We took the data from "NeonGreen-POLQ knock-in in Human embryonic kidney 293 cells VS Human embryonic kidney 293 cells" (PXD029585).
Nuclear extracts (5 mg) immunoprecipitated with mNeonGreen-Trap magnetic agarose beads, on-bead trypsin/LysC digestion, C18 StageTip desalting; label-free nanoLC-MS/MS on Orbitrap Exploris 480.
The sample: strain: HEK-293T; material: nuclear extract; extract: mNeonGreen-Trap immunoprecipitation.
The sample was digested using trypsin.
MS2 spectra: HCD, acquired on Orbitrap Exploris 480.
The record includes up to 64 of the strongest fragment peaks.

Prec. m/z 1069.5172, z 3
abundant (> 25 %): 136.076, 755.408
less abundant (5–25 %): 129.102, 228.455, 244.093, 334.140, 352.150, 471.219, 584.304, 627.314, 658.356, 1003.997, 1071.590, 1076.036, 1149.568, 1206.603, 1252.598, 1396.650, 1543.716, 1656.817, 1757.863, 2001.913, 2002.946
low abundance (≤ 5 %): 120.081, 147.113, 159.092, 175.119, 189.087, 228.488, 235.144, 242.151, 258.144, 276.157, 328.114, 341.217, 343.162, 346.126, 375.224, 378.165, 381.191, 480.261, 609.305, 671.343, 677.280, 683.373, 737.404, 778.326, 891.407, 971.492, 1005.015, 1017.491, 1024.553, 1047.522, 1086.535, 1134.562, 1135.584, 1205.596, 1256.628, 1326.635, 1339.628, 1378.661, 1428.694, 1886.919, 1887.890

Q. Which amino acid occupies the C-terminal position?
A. Lysine, K.

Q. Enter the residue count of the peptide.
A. The peptide has 29 residues.

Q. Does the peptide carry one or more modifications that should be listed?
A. Modifications to report: none.

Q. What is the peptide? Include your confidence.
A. TSYVDETLFGSPAGTRPTPPDFDPPWVEK
Posterior probability: 99%
Other possibilities: -

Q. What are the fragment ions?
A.
imm(F)	120.081
y1-H2O+	129.102
imm(Y)	136.076
y1+	147.113
imm(W)	159.092
b2+	189.087
y2-H2O+	258.144
y2+	276.157
internal DET-H2O	328.114
b3-H2O+	334.140
internal DET	346.126
b3+	352.150
y3+	375.224
internal YVD	378.165
internal PPW	381.191
internal PPWV	480.261
internal PPWVE	609.305
y5+	658.356
b6-H2O+	677.280
y6-H2O+	737.404
y6+	755.408
b7-H2O+	778.326
b8-H2O+	891.407
y18++	1003.997
y8+	1017.491
y19++	1047.522
y20++	1076.036
y21++	1149.568
y23++	1256.628
y11+	1326.635
y25++	1378.661

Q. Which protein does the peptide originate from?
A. RBPJ-interacting and tubulin-associated protein 1 (RITA1, Q96K30), residues 31 to 59.

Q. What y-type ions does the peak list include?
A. y1, y2, y3, y5, y6, y8, y11, y18, y19, y20, y21, y23 and y25.

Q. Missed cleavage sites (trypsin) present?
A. None present.

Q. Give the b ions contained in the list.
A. b2 and b3.